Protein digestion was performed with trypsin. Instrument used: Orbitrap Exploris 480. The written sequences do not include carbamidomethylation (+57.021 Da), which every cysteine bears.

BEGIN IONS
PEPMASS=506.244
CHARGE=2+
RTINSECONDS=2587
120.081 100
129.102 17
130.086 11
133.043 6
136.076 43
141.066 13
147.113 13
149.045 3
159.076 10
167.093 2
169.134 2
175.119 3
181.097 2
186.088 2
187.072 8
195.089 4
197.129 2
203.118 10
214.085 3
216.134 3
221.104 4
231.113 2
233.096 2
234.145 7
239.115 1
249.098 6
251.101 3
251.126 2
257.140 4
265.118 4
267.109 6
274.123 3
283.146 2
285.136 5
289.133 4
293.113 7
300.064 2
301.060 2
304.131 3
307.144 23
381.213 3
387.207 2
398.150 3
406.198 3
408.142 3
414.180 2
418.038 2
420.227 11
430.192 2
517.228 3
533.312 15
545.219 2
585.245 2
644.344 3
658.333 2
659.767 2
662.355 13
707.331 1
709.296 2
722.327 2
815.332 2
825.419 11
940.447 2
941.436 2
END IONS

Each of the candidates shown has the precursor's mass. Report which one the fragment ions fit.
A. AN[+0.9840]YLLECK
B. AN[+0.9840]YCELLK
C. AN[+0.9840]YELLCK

Candidate C, AN[+0.9840]YELLCK.

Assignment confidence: very strong
What each peak is: 147.113 is y1, 307.144 is y2, 420.227 is y3, 533.312 is y4, 662.355 is y5, 825.419 is y6, 940.447 is y7, 187.072 is b2, 129.102 is y1-H2O, 130.086 is y1-NH3, 289.133 is y2-H2O, 644.344 is y5-H2O, 159.076 is a2, 387.207 is int LLC, 406.198 is int YEL, 408.142 is int N[+0.9840]YE, 133.043 is imm(C(cam)), 136.076 is imm(Y)